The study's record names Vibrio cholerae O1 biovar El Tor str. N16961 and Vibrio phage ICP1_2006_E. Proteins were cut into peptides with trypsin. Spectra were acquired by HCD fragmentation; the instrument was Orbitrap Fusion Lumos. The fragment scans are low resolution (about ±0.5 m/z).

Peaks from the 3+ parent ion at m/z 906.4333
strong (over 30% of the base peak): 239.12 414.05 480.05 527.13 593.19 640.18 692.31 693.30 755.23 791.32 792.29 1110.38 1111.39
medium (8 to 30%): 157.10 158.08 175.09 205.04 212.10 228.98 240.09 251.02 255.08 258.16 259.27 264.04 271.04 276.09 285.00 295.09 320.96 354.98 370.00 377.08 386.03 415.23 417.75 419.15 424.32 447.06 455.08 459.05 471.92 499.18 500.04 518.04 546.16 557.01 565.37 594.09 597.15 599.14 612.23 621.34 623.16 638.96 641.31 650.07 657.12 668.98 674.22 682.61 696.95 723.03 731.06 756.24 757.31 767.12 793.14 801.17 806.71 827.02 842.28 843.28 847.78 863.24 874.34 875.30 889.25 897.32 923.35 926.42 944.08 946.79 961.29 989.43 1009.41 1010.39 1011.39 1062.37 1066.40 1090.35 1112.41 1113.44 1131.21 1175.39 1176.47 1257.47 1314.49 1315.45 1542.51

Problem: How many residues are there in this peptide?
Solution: Length: 24 residues.

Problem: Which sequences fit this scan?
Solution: RQEIIDSM(ox)GENNGFTSMVVLCTTR, 0.99

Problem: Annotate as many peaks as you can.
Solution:
y(1)	175.09
y(2)	276.09
y(3)	377.08
y(4)	480.05
y(5)	593.19
y(6)	692.31
y(7)	791.32
y(9)	1009.41
y(10)	1110.38
y(11)	1257.47
y(12)	1314.49
y(14)	1542.51
b(2)	285.00
b(3)	414.05
b(4)	527.13
b(4)++	264.04
b(5)	640.18
b(6)	755.23
b(7)	842.28
b(8)	989.43
b(10)	1175.39
y(6)-H2O	674.22
b(5)-NH3	623.16
b(16)-H2O++	889.25
a(3)	386.03
a(4)	499.18
a(5)	612.23
a(8)	961.29
b(3) isotope	415.23
y(5) isotope	594.09
b(5) isotope	641.31
y(6) isotope	693.30
b(6) isotope	756.24
y(7) isotope	792.29
b(7) isotope	843.28
y(10) isotope	1111.39
b(10) isotope	1176.47
y(12) isotope	1315.45

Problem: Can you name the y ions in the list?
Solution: y1, y2, y3, y4, y5, y6, y7, y9, y10, y11, y12 and y14.